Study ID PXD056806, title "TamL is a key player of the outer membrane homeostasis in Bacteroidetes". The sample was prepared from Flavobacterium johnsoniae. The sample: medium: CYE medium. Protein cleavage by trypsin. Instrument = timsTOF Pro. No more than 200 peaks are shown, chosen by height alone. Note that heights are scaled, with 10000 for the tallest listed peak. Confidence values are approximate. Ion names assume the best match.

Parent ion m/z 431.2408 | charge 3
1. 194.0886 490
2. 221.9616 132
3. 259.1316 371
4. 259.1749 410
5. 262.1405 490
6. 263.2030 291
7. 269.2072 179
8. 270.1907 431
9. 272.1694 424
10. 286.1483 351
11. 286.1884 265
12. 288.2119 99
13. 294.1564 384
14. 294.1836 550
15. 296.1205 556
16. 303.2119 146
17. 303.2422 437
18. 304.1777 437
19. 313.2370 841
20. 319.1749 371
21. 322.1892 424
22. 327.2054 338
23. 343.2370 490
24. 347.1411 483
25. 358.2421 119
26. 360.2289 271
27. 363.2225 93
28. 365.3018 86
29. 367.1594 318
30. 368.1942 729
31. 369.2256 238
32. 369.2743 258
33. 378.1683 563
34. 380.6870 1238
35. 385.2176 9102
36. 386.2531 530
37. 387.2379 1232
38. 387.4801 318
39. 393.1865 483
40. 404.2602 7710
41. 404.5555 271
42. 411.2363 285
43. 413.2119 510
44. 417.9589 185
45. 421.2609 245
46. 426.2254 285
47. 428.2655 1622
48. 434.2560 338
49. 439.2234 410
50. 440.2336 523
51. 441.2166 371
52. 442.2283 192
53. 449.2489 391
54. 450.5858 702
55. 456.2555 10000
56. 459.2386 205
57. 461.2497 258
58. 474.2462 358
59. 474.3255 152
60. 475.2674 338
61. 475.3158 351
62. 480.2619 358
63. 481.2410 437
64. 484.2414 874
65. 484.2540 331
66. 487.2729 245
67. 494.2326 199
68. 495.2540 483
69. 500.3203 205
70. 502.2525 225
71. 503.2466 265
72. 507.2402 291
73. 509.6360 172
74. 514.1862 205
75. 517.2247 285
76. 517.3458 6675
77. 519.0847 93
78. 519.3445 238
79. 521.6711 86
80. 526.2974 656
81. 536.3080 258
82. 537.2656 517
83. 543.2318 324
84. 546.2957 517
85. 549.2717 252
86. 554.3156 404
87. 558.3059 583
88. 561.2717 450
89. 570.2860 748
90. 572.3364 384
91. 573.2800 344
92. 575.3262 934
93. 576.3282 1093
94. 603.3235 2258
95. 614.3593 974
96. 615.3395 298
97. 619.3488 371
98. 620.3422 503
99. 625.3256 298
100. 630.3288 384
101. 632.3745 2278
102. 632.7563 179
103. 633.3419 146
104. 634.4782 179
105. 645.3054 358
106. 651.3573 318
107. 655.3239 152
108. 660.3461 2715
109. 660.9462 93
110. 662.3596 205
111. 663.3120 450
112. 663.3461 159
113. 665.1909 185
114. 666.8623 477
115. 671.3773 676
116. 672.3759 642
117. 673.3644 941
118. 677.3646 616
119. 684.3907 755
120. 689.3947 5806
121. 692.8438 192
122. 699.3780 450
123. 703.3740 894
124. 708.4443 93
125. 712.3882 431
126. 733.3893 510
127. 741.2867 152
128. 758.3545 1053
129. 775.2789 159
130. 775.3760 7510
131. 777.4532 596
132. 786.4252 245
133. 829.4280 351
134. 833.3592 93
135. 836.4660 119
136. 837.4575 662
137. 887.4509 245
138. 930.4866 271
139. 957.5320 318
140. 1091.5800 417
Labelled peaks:
| m/z | ion |
|---|---|
| 456.2555 | b4+ |
| 385.2176 | b3+ |
| 404.2602 | y3+ |
| 775.3760 | b7+ |
| 517.3458 | y4+ |
| 689.3947 | y6+ |
| 660.3461 | b6+ |
| 632.3745 | y5+ |
| 603.3235 | b5+ |
| 387.2379 | y3-NH3+ |
| 758.3545 | b7-NH3+ |
| 614.3593 | y5-H2O+ |
| 575.3262 | a5+ |
| 368.1942 | b3-NH3+ |
| 671.3773 | y6-H2O+ |
| 386.2531 | y3-H2O+ |
| 495.2540 | b9++ |
| 270.1907 | b2+ |
| 259.1749 | y4++ |
| 439.2234 | b4-NH3+ |
| 615.3395 | y5-NH3+ |
| 286.1884 | y2-NH3+ |
| 503.2466 | y9-NH3++ |
| 500.3203 | y4-NH3+ |
| 303.2119 | y2+ |
| 836.4660 | y7+ |
Interpretation: RIDAFGDITKR
Probability correct: 0.99
Mods: none
Molecular formula: C56H94N18O17
Theoretical neutral mass: 1290.7044 Da
Precursor mass error: -3.0 ppm
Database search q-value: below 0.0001
Precursor neutral mass: 1290.701 Da
Order not fixed by the main ion series: R1-I2, K10-R11